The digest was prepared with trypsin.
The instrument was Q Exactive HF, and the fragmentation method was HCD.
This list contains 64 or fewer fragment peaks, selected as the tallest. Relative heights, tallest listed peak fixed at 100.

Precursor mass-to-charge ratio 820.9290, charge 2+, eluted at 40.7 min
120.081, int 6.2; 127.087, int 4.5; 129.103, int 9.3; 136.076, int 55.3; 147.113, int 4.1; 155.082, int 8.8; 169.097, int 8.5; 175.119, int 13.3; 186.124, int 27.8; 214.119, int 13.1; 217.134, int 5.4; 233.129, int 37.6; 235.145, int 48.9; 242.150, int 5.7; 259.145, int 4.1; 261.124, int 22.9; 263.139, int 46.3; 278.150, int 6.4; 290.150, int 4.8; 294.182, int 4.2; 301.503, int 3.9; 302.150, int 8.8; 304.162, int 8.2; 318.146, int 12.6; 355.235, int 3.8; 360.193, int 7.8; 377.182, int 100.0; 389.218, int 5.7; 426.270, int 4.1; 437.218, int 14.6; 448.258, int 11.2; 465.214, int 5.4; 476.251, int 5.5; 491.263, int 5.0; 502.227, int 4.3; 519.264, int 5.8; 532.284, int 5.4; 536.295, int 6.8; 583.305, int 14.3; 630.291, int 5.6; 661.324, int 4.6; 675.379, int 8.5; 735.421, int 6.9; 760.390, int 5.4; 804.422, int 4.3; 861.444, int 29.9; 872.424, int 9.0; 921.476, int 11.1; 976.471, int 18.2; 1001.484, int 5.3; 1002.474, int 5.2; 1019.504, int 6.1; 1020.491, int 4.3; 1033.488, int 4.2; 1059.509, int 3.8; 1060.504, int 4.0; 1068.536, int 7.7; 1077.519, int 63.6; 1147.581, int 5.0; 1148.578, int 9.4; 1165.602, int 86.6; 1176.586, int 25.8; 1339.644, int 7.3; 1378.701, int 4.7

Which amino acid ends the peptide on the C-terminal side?
K, that is, lysine.

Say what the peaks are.
y1 +K = 147.113, y2 +F = 294.182, y6 = 735.421, y8 +GE = 921.476, y10 +PF = 1165.602, y10++ = 583.305, y12 +NV = 1378.701, b2 +YV = 263.139, b3 +N = 377.182, b4 +V = 476.251, y1-H2O = 129.103, y10-H2O = 1147.581, y10-NH3 = 1148.578, a2 = 235.145, a4 = 448.258, VN-CO internal = 186.124, VN internal = 214.119, PFG internal = 302.150, PFGEA internal = 502.227, PFGEAQ internal = 630.291, imm. F = 120.081, imm. Y = 136.076

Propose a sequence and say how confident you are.
* YVNVPFGEAQNKFK, 99%

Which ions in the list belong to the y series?
y1, y2, y6, y8, y10 and y12.

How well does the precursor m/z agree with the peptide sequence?
Compared with the calculated m/z (820.9252), the error amounts to +4.6 ppm.